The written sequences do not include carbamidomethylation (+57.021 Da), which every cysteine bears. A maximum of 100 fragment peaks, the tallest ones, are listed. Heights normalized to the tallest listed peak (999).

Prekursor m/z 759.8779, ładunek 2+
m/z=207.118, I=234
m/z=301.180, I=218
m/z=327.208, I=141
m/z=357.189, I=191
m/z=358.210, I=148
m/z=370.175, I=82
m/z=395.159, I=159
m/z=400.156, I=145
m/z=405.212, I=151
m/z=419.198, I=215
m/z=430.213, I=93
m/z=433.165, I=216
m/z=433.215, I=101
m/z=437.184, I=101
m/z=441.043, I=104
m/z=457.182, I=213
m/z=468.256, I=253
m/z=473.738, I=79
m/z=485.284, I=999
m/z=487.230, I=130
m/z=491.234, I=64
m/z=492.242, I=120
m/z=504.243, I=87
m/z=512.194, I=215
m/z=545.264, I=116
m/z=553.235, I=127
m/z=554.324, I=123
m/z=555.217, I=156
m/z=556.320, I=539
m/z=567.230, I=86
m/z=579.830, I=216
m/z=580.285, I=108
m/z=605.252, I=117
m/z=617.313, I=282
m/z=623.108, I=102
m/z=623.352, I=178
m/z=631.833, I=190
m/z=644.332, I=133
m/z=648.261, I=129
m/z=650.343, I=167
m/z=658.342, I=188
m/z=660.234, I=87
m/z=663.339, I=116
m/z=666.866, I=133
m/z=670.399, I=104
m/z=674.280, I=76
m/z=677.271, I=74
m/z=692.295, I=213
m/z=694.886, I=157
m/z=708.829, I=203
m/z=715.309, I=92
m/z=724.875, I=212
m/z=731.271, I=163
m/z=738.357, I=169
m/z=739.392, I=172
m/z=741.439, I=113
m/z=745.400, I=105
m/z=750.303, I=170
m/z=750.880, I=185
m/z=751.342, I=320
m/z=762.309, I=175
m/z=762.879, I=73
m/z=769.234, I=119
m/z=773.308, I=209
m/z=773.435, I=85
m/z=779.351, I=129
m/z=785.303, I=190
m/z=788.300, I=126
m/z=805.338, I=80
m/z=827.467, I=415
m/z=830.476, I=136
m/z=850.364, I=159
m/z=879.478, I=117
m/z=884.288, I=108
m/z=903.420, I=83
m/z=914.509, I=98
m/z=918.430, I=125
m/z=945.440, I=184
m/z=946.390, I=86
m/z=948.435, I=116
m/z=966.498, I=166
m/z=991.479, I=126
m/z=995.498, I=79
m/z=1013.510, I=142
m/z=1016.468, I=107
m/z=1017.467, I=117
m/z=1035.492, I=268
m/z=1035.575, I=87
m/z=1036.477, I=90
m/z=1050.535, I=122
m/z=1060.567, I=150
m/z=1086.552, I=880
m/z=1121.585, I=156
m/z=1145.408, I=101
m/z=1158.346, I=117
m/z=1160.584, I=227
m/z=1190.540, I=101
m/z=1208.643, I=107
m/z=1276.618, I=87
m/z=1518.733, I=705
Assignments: a4 at 405.21, b4 at 433.22, y5-NH3 at 468.26, y5 at 485.28, y6 at 556.32, b6 at 605.25, y13++ at 617.31, y14-NH3++ at 658.34, b7-H2O at 674.28, b7 at 692.30, prec-H2O++ at 750.88, b8-NH3 at 762.31, y9 at 827.47, b9 at 850.36, y10 at 914.51, b10-H2O at 945.44, b11-H2O at 1016.47, b11-NH3 at 1017.47, y12 at 1086.55
Leading candidate: N(deam)AVFGDSSALAPGGVR
Confidence: 0.85
Could also be: none of these (prob. 0.15)
Modified residues: deamidation on N1
Elemental formula: C65H103N19O23
Calculated monoisotopic mass: 1517.7474 Da
Mass error: -4.1 ppm
Bond coverage: 7 of 15

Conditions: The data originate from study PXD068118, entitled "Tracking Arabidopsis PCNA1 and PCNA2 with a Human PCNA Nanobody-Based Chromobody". Taxonomy: Arabidopsis thaliana. Buds cross-linked with formaldehyde, nuclear extract sonicated, RFP-Trap magnetic agarose immunoprecipitation, Laemmli elution, methanol precipitation, DTT/iodoacetamide, trypsin digestion; nanoElute 2 with Aurora 25 cm C18 column, 70-min gradient, timsTOF Pro 2 DDA. Experimental condition: material: flower buds; genotype: pPCNA1-PCNA1-TagRFP expressing; treatment: pull-down with RFP-Trap; extract: formaldehyde cross-linked RFP-Trap immunoprecipitate. Cleavage enzyme: trypsin. Analysis was carried out on timsTOF Pro 2.